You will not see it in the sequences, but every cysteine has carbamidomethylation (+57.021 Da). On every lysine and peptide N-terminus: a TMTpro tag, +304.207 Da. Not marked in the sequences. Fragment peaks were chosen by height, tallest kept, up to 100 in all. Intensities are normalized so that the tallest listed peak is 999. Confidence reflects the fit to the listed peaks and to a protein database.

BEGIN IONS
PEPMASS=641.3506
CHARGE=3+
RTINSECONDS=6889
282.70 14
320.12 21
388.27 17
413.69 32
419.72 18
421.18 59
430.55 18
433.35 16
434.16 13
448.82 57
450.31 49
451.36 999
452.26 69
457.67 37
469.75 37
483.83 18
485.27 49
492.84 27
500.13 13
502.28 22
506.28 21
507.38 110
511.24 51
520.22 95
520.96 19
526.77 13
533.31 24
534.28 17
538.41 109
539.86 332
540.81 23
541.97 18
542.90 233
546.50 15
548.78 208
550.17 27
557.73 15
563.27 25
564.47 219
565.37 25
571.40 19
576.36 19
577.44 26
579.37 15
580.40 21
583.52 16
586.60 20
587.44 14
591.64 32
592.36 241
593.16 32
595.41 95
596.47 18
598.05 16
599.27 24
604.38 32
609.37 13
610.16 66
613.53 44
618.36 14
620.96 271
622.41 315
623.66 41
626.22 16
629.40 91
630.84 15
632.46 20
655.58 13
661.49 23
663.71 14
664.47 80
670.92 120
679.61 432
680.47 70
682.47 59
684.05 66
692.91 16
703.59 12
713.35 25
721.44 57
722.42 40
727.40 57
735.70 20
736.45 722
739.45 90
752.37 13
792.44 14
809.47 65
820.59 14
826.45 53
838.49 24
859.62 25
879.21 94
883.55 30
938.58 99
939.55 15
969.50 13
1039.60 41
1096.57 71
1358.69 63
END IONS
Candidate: EVFEETGFDIK, probability 0.99
Modified residues: only the fixed ones; Theoretical neutral mass: 1921.0330 Da; Precursor error: -1.6 ppm; Bond coverage: 8 of 10; Protein: m7GpppN-mRNA hydrolase (DCP2, Q8IU60); Protein positions: 144-154; Taxon: Homo sapiens; Neutral mass: 1921.030 Da; Order not fixed by the main ion series: E1-V2, F3-E4
Fragment ions: y1 at 451.36; b10^2+ at 736.45; y3 at 679.61; b7-H2O^2+ at 539.86; y2 at 564.47; b9-H2O^2+ at 670.92; b5 at 938.58; b6^2+ at 520.22; b7 at 1096.57; y1 iso1 at 452.26; b4 at 809.47; b9 at 1358.69; b10-H2O^2+ at 727.40; b6 at 1039.60; y5 at 883.55; y6^2+ at 492.84; y2 iso1 at 565.37; b2 at 533.31; y3-H2O at 661.49; b5 iso1 at 939.55

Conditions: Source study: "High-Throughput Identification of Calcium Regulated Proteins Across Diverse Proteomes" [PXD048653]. Taxon: Homo sapiens. Peptides were generated by digestion with trypsin. Which instrument and fragmentation? Orbitrap Eclipse and CID. Fragments were measured at unit resolution, so match them within 0.5 m/z.